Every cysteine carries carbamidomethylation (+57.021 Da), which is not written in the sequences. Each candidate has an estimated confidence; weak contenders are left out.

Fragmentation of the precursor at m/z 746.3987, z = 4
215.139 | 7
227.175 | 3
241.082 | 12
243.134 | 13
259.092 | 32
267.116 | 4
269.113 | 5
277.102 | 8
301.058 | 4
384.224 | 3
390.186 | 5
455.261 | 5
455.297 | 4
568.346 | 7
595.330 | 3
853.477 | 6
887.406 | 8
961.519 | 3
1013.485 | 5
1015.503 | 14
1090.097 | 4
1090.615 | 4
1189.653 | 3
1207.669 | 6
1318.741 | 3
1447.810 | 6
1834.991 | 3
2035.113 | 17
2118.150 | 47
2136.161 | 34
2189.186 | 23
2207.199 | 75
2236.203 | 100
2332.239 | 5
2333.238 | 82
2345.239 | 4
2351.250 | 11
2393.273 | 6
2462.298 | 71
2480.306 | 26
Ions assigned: {"b20": 2207.199, "b22-H2O": 2462.298, "b19-H2O": 2118.150, "b19": 2136.161, "y2-H2O": 259.092, "b22": 2480.306, "b20-H2O": 2189.186, "b18": 2035.113, "b8": 1015.503, "LE internal": 243.134, "b7": 887.406, "y2": 277.102, "LT internal": 215.139, "b21": 2393.273, "y3": 390.186, "a2": 267.116, "b17++": 961.519, "IL internal": 227.175, "b16": 1834.991}
Proposed sequence: MYDNILHKPLSLRPGVSLTAWSILEE
Reliability: very likely
Lower-ranked matches: none in contention
Elemental formula: C136H216N34O39S
Calculated mass: 2981.5685 Da
Explained intensity: 59%
Bond coverage: 11 of 25
Protein match: Serine/threonine-protein kinase Sgk3 (SGK3, Q96BR1)
Location: 369-394
Organism: Homo sapiens
Observed mass: 2981.566 Da
Order not shown by the fragments: M1-H7, P9-V16

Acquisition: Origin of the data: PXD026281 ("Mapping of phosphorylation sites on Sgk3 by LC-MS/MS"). Taxonomy: Homo sapiens. Sample details: strain: HEK 293T cells (expression host); material: purified recombinant Sgk3 protein; extract: GluC digest. Protein cleavage by Glu-C. Spectrometer: Q Exactive. Fragments with a clear isotope pattern were recalculated as singly charged ions.